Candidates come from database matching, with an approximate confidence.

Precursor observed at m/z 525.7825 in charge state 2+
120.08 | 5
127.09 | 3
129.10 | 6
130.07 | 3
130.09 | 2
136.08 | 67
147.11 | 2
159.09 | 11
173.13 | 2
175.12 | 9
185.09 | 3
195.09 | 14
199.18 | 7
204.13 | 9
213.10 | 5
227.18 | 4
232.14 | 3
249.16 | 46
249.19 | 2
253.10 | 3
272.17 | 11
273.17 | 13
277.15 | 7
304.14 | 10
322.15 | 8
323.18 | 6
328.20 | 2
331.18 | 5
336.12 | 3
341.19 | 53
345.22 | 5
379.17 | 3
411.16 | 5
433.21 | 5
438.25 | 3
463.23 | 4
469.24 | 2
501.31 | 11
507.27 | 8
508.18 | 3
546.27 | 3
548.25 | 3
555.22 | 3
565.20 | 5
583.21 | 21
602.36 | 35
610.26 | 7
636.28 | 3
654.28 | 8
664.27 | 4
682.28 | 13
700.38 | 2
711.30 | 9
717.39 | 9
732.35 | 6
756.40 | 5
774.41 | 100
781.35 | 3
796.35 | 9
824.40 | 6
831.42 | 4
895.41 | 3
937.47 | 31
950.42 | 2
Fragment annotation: 175.12 -> y1, 232.14 -> y2, 345.22 -> y3, 501.31 -> y5, 602.36 -> y6, 717.39 -> y7, 774.41 -> y8, 937.47 -> y9, 469.24 -> y9²⁺, 277.15 -> b2, 328.20 -> y3-NH3, 756.40 -> y8-H2O, 249.16 -> a2, 336.12 -> internal YGD, 136.08 -> Y immonium
ID: LYGDTGVLGR
Confidence: 99%
Modified residues: none
Formula: C46H75N13O15
Calculated monoisotopic mass: 1049.5506 Da
Precursor mass error: -0.1 ppm
Explained intensity: 50%
Source protein: Complement component C8 gamma chain (C8G, P07360)
Specificity: one end was not made by the enzyme
Order not shown by the fragments: G6-V7

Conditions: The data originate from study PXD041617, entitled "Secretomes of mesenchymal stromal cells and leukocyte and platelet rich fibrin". The sample analysed here came from Homo sapiens. Experimental condition: material: L-PRF conditioned medium; extract: conditioned medium, 3 kDa ultrafiltration. The peptides result from digestion with trypsin. MS instrument: LTQ Orbitrap Elite | fragmentation: HCD.